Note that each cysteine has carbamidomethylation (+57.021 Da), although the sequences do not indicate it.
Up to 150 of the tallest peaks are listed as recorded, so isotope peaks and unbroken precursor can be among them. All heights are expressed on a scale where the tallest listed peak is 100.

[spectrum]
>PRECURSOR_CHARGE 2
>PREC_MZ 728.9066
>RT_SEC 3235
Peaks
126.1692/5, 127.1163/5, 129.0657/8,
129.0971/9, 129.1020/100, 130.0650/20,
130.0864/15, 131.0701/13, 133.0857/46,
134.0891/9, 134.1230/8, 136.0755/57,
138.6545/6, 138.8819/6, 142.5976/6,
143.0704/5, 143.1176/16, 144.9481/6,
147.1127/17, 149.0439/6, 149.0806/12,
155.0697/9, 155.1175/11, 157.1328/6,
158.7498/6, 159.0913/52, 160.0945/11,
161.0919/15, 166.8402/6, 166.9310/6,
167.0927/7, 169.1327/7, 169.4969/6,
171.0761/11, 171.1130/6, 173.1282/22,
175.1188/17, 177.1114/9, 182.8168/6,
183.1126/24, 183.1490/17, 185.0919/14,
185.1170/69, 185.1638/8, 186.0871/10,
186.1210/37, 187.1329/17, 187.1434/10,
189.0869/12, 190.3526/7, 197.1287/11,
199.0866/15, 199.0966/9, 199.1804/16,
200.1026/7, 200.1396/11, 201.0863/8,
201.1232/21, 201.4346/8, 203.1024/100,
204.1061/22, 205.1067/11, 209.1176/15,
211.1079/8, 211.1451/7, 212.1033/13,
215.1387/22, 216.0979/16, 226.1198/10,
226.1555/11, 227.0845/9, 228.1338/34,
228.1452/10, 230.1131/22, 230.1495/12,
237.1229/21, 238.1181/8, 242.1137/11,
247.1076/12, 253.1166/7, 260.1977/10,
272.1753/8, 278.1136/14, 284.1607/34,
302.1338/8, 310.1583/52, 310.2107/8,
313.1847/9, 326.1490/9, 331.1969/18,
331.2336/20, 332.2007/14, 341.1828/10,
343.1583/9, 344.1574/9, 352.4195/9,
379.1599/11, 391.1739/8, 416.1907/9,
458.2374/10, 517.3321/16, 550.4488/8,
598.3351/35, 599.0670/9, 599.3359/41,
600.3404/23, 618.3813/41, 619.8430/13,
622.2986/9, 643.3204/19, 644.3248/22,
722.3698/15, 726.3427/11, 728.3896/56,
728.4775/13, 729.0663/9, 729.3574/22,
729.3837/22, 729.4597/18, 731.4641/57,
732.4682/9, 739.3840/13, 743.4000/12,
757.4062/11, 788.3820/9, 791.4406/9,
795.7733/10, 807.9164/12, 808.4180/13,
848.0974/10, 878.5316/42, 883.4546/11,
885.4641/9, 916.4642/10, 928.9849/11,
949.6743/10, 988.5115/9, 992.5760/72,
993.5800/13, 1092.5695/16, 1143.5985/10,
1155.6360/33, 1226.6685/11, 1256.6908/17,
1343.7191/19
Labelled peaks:
147.1127 y1 +K
260.1977 y2 +I
331.2336 y3 +A
517.3321 y5 +SV
618.3813 y6 +T
731.4641 y7 +L
878.5316 y8 +F
992.5760 y9 +N
1155.6360 y10 +Y
1256.6908 y11 +T
1343.7191 y12 +S
201.1232 b2 +LS
726.3427 b6
129.1020 y1-18
130.0864 y1-17
619.8430 y11-18^2+
183.1126 b2-18
284.1607 b3-18
173.1282 a2
379.1599 internal-TYN
136.0755 Y immonium
732.4682 y7 iso1
993.5800 y9 iso1
Assignment: LSTYNFLTSVAIK, probability 99%
PTMs: none | Calculated mass: 1455.7973 Da | Error: +0.9 ppm | Matched intensity: 28% | From protein: Multifunctional methyltransferase subunit TRM112-like protein (Trmt112, Q9VP65) | Protein positions: 3-15 | Neutral mass: 1455.799 Da

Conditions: Species sampled: Drosophila melanogaster. Cleavage enzyme: trypsin. The instrument in this experiment was Orbitrap Eclipse; ions were fragmented by HCD.